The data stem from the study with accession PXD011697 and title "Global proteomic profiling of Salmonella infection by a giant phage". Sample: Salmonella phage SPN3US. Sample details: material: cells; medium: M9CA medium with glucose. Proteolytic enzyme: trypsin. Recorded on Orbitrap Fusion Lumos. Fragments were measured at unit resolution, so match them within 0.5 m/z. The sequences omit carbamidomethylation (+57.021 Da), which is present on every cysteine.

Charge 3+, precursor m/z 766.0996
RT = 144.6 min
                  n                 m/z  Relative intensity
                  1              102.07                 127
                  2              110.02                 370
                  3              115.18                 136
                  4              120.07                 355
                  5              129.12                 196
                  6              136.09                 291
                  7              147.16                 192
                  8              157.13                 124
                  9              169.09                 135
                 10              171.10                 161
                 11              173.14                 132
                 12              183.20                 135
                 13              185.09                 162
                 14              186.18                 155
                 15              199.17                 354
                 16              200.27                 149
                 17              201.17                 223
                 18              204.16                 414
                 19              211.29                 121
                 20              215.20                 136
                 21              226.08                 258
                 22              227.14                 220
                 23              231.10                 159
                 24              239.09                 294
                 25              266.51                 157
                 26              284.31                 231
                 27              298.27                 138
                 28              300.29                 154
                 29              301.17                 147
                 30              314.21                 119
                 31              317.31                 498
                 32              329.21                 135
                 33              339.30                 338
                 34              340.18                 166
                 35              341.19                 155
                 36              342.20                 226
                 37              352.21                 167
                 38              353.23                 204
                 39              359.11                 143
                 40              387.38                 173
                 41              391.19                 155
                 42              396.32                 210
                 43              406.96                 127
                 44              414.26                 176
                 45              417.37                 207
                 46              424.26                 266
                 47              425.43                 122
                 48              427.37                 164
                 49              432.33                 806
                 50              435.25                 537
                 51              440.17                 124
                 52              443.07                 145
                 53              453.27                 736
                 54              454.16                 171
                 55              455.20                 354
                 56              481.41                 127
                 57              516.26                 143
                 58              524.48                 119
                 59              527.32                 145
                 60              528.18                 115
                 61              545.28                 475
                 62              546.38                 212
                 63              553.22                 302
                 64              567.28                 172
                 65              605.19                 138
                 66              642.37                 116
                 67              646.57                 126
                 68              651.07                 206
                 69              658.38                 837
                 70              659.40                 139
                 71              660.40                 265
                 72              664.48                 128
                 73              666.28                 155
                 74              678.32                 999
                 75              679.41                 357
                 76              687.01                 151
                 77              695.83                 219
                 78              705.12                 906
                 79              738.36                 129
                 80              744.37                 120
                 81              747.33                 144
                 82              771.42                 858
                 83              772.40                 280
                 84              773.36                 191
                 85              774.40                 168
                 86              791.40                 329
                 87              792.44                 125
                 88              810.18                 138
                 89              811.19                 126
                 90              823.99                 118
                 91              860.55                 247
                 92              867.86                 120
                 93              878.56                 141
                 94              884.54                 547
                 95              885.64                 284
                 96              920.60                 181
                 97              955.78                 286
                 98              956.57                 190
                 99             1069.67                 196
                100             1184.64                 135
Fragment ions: 678.32 = y_5; 791.40 = y_6; 658.38 = y_12²⁺; 687.01 = y_13²⁺; 171.10 = b_2; 455.20 = b_5; 342.20 = b_7²⁺; 810.18 = b_17²⁺; 157.13 = y_1-H2O; 679.41 = y_5 isotope; 792.44 = y_6 isotope
Peptide: LGRAGIDKIGLGALIGLSDN[Deamidated]WR (tentative); else LGRAGIDKIGLGALIGLSDNWR[Deamidated] (doubtful)
The site of the modification is ambiguous.
Neutral mass: 2295.277 Da